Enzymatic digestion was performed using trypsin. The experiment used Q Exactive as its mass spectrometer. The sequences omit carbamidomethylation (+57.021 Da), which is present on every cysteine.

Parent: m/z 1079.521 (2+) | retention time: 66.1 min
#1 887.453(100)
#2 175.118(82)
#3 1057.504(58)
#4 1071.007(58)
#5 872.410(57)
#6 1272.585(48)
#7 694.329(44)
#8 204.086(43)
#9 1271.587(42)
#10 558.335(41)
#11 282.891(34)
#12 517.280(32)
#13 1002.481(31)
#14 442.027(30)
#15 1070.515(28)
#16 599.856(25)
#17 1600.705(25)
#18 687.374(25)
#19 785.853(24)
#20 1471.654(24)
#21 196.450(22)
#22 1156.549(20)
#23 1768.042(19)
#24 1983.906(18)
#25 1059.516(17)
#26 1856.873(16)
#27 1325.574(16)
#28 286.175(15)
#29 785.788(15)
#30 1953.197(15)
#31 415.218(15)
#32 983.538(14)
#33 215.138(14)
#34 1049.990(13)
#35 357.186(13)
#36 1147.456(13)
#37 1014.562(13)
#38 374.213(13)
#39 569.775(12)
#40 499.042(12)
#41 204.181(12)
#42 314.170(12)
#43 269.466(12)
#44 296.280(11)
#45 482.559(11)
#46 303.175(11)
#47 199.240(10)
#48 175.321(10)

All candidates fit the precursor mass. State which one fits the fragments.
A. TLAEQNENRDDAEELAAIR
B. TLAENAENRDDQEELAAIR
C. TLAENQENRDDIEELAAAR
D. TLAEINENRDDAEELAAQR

Answer: D
The b and y ions that match come to 6 for A, 6 for B, 6 for C and 17 for D.

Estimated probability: 99%
Labelled peaks: 175.12: y1+, 215.14: b2+, 286.18: b3+, 303.18: y2+, 314.17: internal LAE, 357.19: y3-NH3+, 374.21: y3+, 415.22: b4+, 558.34: y5+, 569.78: b10-H2O++, 687.37: y6+, 694.33: y12++, 872.41: y15++, 887.45: y8+, 1002.48: y9+, 1070.52: parent-H2O++, 1071.01: parent-NH3++, 1156.55: b10+, 1271.59: b11+, 1272.59: b11+ M+1, 1325.57: b12-NH3+, 1471.65: b13+, 1600.71: b14+, 1983.91: b18+